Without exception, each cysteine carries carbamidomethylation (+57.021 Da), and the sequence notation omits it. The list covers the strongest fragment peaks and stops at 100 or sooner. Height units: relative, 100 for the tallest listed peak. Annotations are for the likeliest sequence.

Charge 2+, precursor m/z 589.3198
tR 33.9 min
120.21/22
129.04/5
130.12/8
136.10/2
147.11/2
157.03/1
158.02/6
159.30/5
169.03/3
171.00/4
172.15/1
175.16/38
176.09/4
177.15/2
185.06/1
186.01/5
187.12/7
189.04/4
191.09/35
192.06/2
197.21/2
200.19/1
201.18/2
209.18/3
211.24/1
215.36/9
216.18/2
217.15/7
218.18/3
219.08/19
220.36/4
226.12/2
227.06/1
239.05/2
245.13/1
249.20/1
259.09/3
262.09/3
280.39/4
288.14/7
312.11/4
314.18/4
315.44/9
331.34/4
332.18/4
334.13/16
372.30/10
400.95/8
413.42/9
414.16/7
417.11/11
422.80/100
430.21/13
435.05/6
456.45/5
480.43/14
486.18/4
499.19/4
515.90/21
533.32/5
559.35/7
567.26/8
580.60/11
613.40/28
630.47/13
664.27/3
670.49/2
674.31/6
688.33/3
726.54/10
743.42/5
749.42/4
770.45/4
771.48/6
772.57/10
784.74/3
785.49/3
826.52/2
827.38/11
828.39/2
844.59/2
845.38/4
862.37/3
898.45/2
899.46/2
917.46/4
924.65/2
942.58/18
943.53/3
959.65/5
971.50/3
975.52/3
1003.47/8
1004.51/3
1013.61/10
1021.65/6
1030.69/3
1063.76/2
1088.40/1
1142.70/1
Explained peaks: 422.80: y7(2+), 175.16: y1, 191.09: a2, 613.40: y5-17, 515.90: y9(2+), 219.08: b2, 942.58: y8-17, 334.13: b3, 480.43: y8(2+), 430.21: y3, 630.47: y5, 580.60: parent-18(2+), 417.11: b4-18, 827.38: y7-17, 372.30: y6(2+), 1013.61: y9-17, 1003.47: b9, 559.35: y4, 743.42: y6, 331.34: y2, 314.18: y2-17, 1004.51: b9 iso1, 975.52: a9, 943.53: y8-17 iso1, 826.52: y7-18, 828.39: y7-17 iso1
What it could be: {"FADTLAEVRR": 0.99}
Modifications: none
Formula: C51H84N16O16
Monoisotopic mass: 1176.6251 Da
Error: -0.1 ppm
Matched intensity: 57%
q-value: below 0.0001
Observed mass: 1176.625 Da
Order taken from the database: none

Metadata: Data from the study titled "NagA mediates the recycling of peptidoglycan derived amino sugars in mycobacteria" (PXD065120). Organism: Mycolicibacterium smegmatis. Proteolysis was carried out with trypsin. Mass spectrometer used: Orbitrap Fusion. Fragment tolerance: 0.5 m/z.